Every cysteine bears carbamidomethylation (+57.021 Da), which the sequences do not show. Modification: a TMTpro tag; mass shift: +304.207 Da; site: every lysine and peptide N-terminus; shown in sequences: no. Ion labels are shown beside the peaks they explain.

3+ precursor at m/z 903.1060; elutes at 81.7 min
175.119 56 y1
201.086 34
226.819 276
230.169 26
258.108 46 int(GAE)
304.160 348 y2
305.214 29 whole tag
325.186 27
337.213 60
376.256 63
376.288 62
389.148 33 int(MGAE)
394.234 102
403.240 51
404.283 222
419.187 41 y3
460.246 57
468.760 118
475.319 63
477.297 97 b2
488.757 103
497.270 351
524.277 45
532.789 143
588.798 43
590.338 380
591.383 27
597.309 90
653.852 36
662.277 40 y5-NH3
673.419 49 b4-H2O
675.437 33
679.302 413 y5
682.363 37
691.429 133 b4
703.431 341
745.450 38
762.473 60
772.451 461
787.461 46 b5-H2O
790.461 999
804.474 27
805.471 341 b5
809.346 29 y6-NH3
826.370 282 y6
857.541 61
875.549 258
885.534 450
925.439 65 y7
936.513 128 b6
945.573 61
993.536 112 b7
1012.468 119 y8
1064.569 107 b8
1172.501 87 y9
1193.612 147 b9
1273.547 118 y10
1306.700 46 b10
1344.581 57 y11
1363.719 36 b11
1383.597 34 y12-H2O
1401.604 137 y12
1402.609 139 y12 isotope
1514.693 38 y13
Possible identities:
#1 ATITNMGAELGATCSVFPYDER, 99%
Modified residues: only the fixed ones | Calculated monoisotopic mass: 2706.2954 Da | Explained intensity: 39% | Cleavages seen: 18 of 21 | Protein match: Aconitate hydratase A (leuC, Q6MJJ3) | Residues: 252-273 | Species: Bdellovibrio bacteriovorus

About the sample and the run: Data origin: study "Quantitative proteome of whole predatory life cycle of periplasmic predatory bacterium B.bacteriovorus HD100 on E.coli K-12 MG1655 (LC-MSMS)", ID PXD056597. The sample derives from Bdellovibrio bacteriovorus HD100. Sample details: strain: HD100 and K-12 MG1655; material: cell pellet; genotype: wild type; medium: Ca/HEPES buffer. Proteolysis: trypsin. Measurements were performed with Orbitrap Fusion Lumos as the instrument.